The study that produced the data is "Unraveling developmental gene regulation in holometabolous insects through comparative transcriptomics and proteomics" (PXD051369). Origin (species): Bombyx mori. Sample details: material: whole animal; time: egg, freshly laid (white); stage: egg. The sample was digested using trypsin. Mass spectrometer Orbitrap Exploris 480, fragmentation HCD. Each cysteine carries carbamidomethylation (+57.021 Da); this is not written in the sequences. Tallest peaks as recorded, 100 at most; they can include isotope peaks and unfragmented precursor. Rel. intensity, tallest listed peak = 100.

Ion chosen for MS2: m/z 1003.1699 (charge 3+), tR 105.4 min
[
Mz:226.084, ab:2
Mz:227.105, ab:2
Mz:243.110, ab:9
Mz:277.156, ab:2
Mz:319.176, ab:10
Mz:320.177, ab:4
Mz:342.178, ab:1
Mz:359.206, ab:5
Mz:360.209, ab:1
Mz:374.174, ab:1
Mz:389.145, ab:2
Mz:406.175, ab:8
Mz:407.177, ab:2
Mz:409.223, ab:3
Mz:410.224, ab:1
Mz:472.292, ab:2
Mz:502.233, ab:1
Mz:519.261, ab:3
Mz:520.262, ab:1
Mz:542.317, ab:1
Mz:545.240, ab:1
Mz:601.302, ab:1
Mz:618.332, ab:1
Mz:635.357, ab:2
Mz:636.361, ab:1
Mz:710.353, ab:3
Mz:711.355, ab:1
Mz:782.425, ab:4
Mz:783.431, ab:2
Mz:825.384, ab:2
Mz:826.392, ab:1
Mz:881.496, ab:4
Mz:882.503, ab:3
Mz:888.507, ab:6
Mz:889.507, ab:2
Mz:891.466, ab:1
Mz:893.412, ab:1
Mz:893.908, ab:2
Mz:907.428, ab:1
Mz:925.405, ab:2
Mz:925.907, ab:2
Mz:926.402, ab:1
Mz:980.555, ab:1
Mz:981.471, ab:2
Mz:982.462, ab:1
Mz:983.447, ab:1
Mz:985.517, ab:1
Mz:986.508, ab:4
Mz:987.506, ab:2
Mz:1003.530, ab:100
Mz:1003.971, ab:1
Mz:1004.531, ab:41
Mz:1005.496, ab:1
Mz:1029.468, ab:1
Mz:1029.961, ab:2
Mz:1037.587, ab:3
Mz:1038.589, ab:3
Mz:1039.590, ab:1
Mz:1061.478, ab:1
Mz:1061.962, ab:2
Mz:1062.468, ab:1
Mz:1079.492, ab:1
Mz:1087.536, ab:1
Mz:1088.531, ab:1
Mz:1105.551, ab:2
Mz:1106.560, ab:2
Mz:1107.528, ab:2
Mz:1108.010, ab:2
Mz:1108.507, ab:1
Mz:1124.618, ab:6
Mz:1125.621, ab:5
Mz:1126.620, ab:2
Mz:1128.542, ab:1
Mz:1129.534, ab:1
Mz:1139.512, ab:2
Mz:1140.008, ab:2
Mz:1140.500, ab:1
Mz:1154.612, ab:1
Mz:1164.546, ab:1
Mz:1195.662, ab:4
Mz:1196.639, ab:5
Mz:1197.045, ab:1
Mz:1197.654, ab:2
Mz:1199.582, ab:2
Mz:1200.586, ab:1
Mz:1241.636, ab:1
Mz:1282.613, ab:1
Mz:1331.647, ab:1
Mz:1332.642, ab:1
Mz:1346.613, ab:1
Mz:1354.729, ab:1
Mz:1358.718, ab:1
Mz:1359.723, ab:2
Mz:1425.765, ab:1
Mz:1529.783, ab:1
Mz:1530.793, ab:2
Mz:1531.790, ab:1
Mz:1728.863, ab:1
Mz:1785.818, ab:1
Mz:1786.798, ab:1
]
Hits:
#1 KYHLNAYNTPEFGNYASGVVFYLPSR (confidence 0.99)
Modified residues: none
Chemical formula: C141H199N35O39
Explained intensity: 24%
Neutral mass: 3006.488 Da
Stretches of unproven order: K1-L4, N5-T9, P10-E11, G13-N14, P24-R26
Peak labels: internal GNYA at 406.175, y10 at 1124.618, y10 13C at 1125.621, y3 at 359.206, y11 at 1195.662, y7 at 881.496, y6 at 782.425, y9 at 1037.587, y9 13C at 1038.589, y7 13C at 882.503, b9 at 1105.551, b9 13C at 1106.560, y6 13C at 783.431, y4 at 472.292, y14 13C at 1530.793, y5 at 635.357, y10 13C2 at 1126.620, internal GNYA 13C at 407.177, y12 13C at 1359.723, y12 at 1358.718, y3-NH3 at 342.178, b9-H2O at 1087.536, y14 at 1529.783, b9-H2O 13C at 1088.531, y5-NH3 at 618.332, y8 at 980.555, b11 13C at 1332.642, y5 13C at 636.361, y3 13C at 360.209, internal PEF at 374.174, y14 13C2 at 1531.790, b11 at 1331.647, y9 13C2 at 1039.590, internal PEFGN at 545.240, b4 at 542.317